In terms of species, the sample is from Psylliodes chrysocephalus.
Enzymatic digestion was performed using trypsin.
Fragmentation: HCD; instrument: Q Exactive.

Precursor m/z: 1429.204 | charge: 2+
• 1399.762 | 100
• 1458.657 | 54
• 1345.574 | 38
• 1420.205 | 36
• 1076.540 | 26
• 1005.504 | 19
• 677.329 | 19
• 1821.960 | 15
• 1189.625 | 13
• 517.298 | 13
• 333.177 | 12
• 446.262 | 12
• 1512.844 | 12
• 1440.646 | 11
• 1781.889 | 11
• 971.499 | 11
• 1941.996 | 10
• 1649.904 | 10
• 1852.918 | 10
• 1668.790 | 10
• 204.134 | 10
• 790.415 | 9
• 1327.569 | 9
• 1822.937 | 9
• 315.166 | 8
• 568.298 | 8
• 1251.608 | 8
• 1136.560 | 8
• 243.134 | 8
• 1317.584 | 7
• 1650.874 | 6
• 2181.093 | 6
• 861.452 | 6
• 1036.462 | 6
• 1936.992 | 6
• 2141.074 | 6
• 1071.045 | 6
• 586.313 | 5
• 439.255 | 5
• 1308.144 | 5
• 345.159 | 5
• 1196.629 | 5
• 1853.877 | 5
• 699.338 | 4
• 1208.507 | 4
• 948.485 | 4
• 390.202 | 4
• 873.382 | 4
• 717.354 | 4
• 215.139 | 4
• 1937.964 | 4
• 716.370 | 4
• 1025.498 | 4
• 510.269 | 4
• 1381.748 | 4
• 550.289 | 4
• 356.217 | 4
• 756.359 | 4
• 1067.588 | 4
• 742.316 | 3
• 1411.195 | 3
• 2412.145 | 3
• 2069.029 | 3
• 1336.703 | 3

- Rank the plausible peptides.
  ELLTEMGFDGDHIPIIAGSALC(+57.02)ALEGK (0.99)

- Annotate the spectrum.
  * 204.134 = y2
* 215.139 = a2
* 243.134 = b2
* 315.166 = y3-H2O
* 333.177 = y3
* 345.159 = int ALC(+57.02)
* 356.217 = b3
* 439.255 = b4-H2O
* 446.262 = y4
* 517.298 = y5
* 568.298 = b5-H2O
* 586.313 = b5
* 677.329 = y6
* 699.338 = b6-H2O
* 717.354 = b6
* 756.359 = b7-H2O
* 790.415 = y7
* 861.452 = y8
* 948.485 = y9
* 1005.504 = y10
* 1025.498 = b20-H2O++
* 1036.462 = b9
* 1071.045 = y21++
* 1076.540 = y11
* 1136.560 = y22++
* 1189.625 = y12
* 1208.507 = b11
* 1251.608 = y24++
* 1308.144 = y25++
* 1317.584 = a12
* 1327.569 = b12-H2O
* 1345.574 = b12
* 1381.748 = y14-H2O
* 1399.762 = y14
* 1420.205 = precursor-H2O++
* 1440.646 = b13-H2O
* 1458.657 = b13
* 1512.844 = y15
* 1649.904 = y16
* 1668.790 = b15
* 1781.889 = b16
* 1821.960 = y18
* 1852.918 = b17
* 1936.992 = y19
* 2141.074 = y21
* 2181.093 = b21
* 2412.145 = b23

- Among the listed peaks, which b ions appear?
  b2, b3, b5, b6, b9, b11, b12, b13, b15, b16, b17, b21 and b23.

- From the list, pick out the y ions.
  y2, y3, y4, y5, y6, y7, y8, y9, y10, y11, y12, y14, y15, y16, y18, y19, y21, y22, y24 and y25.